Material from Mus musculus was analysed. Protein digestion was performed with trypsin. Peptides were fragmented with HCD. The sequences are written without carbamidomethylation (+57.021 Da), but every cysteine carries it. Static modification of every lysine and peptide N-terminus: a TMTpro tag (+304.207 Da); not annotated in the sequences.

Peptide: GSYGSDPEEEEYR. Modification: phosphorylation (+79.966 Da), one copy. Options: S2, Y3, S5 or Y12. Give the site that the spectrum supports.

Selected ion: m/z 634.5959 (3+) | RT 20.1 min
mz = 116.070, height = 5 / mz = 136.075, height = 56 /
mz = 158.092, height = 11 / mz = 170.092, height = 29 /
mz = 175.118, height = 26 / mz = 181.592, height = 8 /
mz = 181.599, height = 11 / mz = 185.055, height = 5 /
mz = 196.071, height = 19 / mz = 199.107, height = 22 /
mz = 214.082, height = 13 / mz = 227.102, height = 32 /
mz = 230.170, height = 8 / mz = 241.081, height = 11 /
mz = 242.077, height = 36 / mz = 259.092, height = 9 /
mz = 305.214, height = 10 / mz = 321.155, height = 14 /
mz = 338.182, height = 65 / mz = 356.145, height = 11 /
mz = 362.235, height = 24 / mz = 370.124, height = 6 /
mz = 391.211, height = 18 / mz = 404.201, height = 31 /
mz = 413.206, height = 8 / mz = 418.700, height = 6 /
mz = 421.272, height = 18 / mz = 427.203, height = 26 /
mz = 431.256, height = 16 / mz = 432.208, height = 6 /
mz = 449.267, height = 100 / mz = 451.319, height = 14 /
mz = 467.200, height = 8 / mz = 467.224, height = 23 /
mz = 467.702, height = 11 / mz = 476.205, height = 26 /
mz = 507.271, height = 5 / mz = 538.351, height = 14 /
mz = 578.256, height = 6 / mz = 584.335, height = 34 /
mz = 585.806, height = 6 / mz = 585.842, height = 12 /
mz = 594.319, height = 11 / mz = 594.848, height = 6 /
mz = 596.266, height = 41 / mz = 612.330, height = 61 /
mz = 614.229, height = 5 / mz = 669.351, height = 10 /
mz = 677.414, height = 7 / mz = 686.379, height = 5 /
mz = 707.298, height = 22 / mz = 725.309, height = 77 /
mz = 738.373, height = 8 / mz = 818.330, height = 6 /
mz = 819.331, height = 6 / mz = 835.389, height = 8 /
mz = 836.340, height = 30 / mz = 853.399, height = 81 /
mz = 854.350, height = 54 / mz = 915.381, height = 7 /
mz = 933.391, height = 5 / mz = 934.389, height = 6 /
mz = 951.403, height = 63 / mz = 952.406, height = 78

The ions b3 at 612.330 and b4 at 669.351 fit S5 and not Y3. The site that agrees with b2 at 449.267, b3 at 612.330 and b4 at 669.351 is S5 and not S2. On the basis of y2 at 338.182, y5 at 725.309 and y7 at 951.403, the site that fits is S5, not Y12. The site is S5, that is, GSYGS[+79.9663]DPEEEEYR.

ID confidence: confident, 99%
Peak annotations:
175.12 → y1
338.18 → y2
467.22 → y3
596.27 → y4
725.31 → y5
854.35 → y6
951.40 → y7
476.21 → y7^2
362.24 → b1
449.27 → b2
612.33 → b3
669.35 → b4
158.09 → y1-17
321.16 → y2-17
578.26 → y4-18
707.30 → y5-18
933.39 → y7-18
467.20 → y7-18^2
431.26 → b2-18
594.32 → b3-18
738.37 → b5-98
853.40 → b6-98
421.27 → a2
584.34 → a3
199.11 → internal PE-28
227.10 → internal PE
241.08 → internal EE-18
259.09 → internal EE
356.15 → internal PEE
614.23 → internal PEEEE
136.08 → imm Y
305.21 → tag ion
934.39 → y7-18 M+1